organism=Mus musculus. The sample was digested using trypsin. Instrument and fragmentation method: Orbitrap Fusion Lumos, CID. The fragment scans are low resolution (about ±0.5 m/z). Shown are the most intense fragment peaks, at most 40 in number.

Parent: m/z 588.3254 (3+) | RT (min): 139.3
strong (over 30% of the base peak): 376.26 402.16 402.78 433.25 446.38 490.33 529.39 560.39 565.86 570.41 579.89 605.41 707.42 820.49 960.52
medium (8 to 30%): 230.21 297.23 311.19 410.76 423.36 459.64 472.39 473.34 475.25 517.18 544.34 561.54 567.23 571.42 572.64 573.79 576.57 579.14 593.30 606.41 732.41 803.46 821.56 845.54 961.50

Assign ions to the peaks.
y3 2+ = 297.23, y1 = 376.26, y5 2+ = 402.16, b5 2+ = 423.36, y2 = 433.25, y6 2+ = 459.64, b7 2+ = 529.39, y3 = 593.30, b4 = 732.41, y5 = 803.46, b5 = 845.54, b6 = 960.52, b6 isotope = 961.50

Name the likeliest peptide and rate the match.
1) (tmt)-TIC(cam)QLDPIC(cam)GK(tmt) - near certain, 99%